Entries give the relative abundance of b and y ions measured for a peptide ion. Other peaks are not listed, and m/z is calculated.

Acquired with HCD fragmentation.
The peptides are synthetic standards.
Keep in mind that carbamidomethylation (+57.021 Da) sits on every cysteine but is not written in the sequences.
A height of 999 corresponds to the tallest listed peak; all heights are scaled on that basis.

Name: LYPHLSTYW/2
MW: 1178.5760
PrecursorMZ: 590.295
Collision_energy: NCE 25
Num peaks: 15
205.097 878 y1
277.155 231 b2
368.160 177 y2
452.222 52 y7++
469.208 19 y3
511.266 39 b4
533.753 54 y8++
624.350 68 b5
669.324 31 y5
711.382 46 b6
806.383 30 y6
812.430 217 b7
903.436 999 y7
975.493 762 b8
1066.499 61 y8

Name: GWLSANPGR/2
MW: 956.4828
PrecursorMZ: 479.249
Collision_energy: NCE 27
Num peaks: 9
175.119 101 y1
244.108 950 b2
329.193 148 y3
357.192 79 b3
357.698 62 y7++
443.236 107 y4
514.273 200 y5
601.305 999 y6
714.389 742 y7

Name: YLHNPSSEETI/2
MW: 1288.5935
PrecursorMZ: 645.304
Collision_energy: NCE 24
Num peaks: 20
132.102 209 y1
233.150 711 y2
277.155 35 b2
362.192 65 y3
414.214 92 b3
464.712 84 b8++
491.235 12 y4
528.257 217 b4
529.233 441 b9++
578.267 21 y5
579.757 907 b10++
625.309 14 b5
712.341 115 b6
762.352 84 y7
799.373 115 b7
876.395 30 y8
928.416 303 b8
1013.453 35 y9
1057.458 999 b9
1158.506 320 b10

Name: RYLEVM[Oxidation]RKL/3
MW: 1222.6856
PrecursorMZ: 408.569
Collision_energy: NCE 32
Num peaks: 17
132.102 85 y1
260.197 57 y2
281.653 13 b4++
282.170 16 y4++
320.172 709 b2
331.187 10 b5++
331.705 63 y5++
396.226 10 y6++
416.298 135 y3
433.256 870 b3
482.755 28 b7++
534.299 310 y8++
546.803 67 b8++
562.298 999 b4
661.367 73 b5
662.402 97 y5
791.444 34 y6

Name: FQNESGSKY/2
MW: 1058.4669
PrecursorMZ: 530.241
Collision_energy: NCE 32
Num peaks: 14
182.081 736 y1
276.134 562 b2
310.176 410 y2
390.177 121 b3
397.208 76 y3
439.704 62 b8++
454.230 114 y4
456.707 65 y8++
519.220 68 b4
541.262 520 y5
670.304 289 y6
784.347 999 y7
878.400 80 b8
912.406 113 y8

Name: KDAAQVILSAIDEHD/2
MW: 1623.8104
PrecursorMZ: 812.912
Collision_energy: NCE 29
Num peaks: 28
134.045 36 y1
244.129 263 b2
271.104 999 y2
315.166 261 b3
386.203 171 b4
400.146 460 y3
499.287 36 b10++
514.262 248 b5
515.173 435 y4
613.330 640 b6
628.257 194 y5
699.294 254 y6
726.414 501 b7
746.394 409 b14++
786.326 687 y7
839.499 360 b8
899.411 715 y8
926.531 121 b9
997.568 165 b10
1012.495 723 y9
1110.652 128 b11
1111.563 363 y10
1225.679 205 b12
1239.622 162 y11
1310.659 91 y12
1354.721 204 b13
1381.696 76 y13
1496.723 52 y14

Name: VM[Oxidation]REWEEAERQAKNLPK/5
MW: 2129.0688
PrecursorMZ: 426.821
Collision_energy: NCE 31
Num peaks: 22
147.113 578 y1
202.110 15 b3++
244.166 999 y2
247.111 21 b2
266.631 18 b4++
318.866 17 y8+++
357.250 121 y3
359.671 45 b5++
385.560 88 y10+++
403.212 13 b3
428.574 52 y11+++
471.293 136 y4
471.588 20 y12+++
477.796 37 y8++
532.255 99 b4
542.317 94 y9++
577.836 340 y10++
591.949 39 b14+++
642.357 320 y11++
706.878 103 y12++
718.334 32 b5
847.377 22 b6